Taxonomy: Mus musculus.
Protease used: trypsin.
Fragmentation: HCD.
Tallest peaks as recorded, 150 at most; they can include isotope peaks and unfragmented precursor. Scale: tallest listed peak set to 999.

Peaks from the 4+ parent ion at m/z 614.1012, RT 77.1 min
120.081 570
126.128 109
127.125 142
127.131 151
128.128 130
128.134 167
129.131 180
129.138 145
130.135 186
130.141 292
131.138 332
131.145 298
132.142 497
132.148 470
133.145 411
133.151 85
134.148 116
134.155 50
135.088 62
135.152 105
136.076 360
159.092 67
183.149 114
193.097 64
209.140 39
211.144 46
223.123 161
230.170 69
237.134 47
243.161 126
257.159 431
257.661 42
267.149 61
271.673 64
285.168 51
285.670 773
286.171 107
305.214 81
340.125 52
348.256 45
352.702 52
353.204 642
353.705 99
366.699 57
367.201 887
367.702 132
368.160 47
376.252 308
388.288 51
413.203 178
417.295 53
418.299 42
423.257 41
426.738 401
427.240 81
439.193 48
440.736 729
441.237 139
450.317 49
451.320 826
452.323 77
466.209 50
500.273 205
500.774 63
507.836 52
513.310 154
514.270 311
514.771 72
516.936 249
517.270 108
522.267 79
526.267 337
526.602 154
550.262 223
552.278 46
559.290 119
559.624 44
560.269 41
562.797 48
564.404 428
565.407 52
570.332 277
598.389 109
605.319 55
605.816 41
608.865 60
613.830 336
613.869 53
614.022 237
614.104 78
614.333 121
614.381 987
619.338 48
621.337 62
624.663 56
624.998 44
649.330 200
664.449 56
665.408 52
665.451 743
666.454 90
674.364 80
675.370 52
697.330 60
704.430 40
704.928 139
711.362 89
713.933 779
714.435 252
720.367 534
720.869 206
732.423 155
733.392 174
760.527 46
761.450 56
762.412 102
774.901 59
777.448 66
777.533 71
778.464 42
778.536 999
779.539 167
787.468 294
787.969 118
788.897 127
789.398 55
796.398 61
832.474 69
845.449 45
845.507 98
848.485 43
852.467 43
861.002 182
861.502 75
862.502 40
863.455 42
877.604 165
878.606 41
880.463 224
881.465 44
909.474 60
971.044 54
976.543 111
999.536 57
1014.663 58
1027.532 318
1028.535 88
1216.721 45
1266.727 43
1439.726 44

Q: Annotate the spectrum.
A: y4 (778.536); b4 2+ (367.201); y1 (451.320); y10 2+ (713.933); b3 2+ (285.670); y3 (665.451); b5 2+ (440.736); Imm-F (120.081); b10 2+ (720.367); reporter ion (132.142); reporter ion (132.148); b2 2+ (257.159); y2 (564.404); reporter ion (133.145); Imm-Y (136.076); b11 3+ (526.267); reporter ion (131.138); b6 (1027.532); b6 2+ (514.270); b1 (376.252); reporter ion (131.145); y11 2+ (787.468); reporter ion (130.141); b3 (570.332); y10 2+ isotope (714.435); b5 (880.463); internal PISDH (550.262); b10 2+ isotope (720.869); internal PISDHV (649.330); reporter ion (130.135); y12 2+ (861.002); reporter ion (129.131); internal PISD (413.203); b4 (733.392); y4 isotope (779.539); reporter ion (128.134); y5 (877.604); b2 (513.310); b11 3+ isotope (526.602); reporter ion (127.131); reporter ion (129.138); reporter ion (127.125); y10-H2O 2+ (704.928); b5 2+ isotope (441.237); b4 2+ isotope (367.702); reporter ion (128.128); b11 2+ (788.897); b12 3+ (559.290); y11 2+ isotope (787.969); reporter ion (134.148); internal PI-CO (183.149); reporter ion (126.128); b3 2+ isotope (286.171); reporter ion (135.152); y3 isotope (666.454); b10-H2O 2+ (711.362); b6 isotope (1028.535); reporter ion (133.151); tag ion (305.214); prec 4+ (614.104); y1 isotope (452.323); y12 2+ isotope (861.502); b6 2+ isotope (514.771); y8 2+ (608.865); y6 (1014.663); a6 (999.536); b11 2+ isotope (789.398); y14 2+ (971.044); internal SDH (340.125); y6 2+ (507.836); y2 isotope (565.407); y9 2+ (665.408); reporter ion (134.155); b8 2+ (619.338); b7 2+ (562.797); internal SDHV (439.193); internal HV (237.134); internal GYF (368.160); internal PI (211.144); y4-H2O (760.527); a1 (348.256); y8 (1216.721); b10 (1439.726); b12 3+ isotope (559.624); b5 isotope (881.465); a5 (852.467); y11-H2O 2+ (778.464); b2 2+ isotope (257.661); y5 isotope (878.606); internal HV-CO (209.140)

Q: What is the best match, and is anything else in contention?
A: (tmtpro)-AHGYFFPISDHVLTLK(tmtpro) - 99%

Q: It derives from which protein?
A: Regulator of G-protein signaling 7 (Rgs7, O54829), residues 87 to 102.

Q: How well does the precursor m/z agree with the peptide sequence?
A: theoretical_mz=614.1014; error=-0.3 ppm.

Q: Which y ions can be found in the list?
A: y1, y2, y3, y4, y5, y6, y8, y9, y10, y11, y12 and y14.